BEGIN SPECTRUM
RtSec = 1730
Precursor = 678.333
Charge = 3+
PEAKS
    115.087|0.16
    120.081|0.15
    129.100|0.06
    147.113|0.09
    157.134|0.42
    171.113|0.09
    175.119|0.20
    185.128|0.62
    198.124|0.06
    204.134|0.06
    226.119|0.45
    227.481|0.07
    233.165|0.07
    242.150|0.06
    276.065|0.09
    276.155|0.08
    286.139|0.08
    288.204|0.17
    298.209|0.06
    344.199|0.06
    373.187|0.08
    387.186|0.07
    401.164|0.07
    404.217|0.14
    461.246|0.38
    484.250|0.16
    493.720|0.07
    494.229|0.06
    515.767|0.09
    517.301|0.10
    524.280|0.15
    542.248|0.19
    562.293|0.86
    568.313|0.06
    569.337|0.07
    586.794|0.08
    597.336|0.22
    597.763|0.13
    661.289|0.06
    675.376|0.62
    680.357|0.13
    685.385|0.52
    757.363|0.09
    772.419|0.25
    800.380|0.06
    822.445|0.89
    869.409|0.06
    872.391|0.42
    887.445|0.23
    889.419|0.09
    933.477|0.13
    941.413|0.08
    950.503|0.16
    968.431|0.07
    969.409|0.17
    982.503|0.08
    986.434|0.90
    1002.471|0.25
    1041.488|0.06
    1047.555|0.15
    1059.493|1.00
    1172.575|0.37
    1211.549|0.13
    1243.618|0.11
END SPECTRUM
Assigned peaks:
175.119  y1 +R
461.246  y5
562.293  y6 +T
675.376  y7 +I
822.445  y8 +F
950.503  y9 +Q
1047.555  y10 +P
524.280  y10^2
484.250  b4
597.336  b5 +I
757.363  b6 +C(+57.02)
872.391  b7 +D
986.434  b8 +N
493.720  b8^2
542.248  b9^2 +P
1211.549  b10 +Q
933.477  y9-NH3
515.767  y10-NH3^2
968.431  b8-H2O
969.409  b8-NH3
597.763  b10-NH3^2
569.337  a5
198.124  internal PQ-CO
226.119  internal PQ
276.065  internal C(+57.02)D
373.187  internal PQF
120.081  immonium F
Proposed sequence: RPTEIC(+57.02)DNPQFITGGATR
ID confidence: 0.99
Elemental formula: C85H137N27O29S
Calculated mass: 2031.9796 Da
Share of listed intensity explained: 54%
Bonds covered: 11 of 17
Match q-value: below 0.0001
Species: Bos taurus
Precursor neutral mass: 2031.977 Da
Order not fixed by the main ion series: R1-E4, G14-T17

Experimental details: Sample origin: Bos taurus. Sample conditions: strain: Holstein; material: rumen epithelium. Enzyme used for proteolysis: trypsin. Spectra were acquired by HCD fragmentation; the instrument was Q Exactive HF.